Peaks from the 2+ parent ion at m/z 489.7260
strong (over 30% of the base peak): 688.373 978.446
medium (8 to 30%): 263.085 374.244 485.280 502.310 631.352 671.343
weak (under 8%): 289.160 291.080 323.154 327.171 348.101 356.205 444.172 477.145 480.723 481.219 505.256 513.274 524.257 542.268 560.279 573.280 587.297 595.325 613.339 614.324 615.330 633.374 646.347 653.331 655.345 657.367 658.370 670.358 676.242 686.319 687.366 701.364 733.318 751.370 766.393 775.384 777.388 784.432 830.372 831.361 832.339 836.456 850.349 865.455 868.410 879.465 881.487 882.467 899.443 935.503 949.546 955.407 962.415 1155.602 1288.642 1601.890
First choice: C[Pyro-carbamidomethyl]FGEQARK
Match confidence: 75%
Measured neutral mass: 977.437 Da
Peak annotations: 263.085: a2+; 291.080: b2+; 348.101: b3+; 356.205: internal QAR; 477.145: b4+; 480.723: parent-H2O++; 485.280: y4-NH3+; 502.310: y4+; 613.339: y5-H2O+; 614.324: y5-NH3+; 631.352: y5+; 670.358: y6-H2O+; 671.343: y6-NH3+; 676.242: b6+; 688.373: y6+; 832.339: b7+; 978.446: parent+

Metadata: Sample from Mus musculus. Camk2a+ excitatory neurons in mice were labelled in vivo with a cell-type-specific BONCAT tool (mutant PheRS expressed under Camk2a-Cre), brain regions were dissected, and labelled nascent proteins were enriched and analysed by LC-MS. These runs compare cortex from a BONCAT transgenic mouse with a wild-type background control to identify labelled neuronal proteins. Brain tissue sonicated in urea/SDS lysis buffer, lipid and nucleic acid removal, pre-clearing, enrichment of azide-labelled proteins on DBCO agarose beads, digestion, desalting; nanoElute C18 25 cm, 32 min gradient, timsTOF Pro DDA-PASEF. Sample details: extract: BONCAT-labelled protein enrichment (DBCO beads). The protein sample was treated with trypsin for digestion. MS/MS acquired on timsTOF Pro.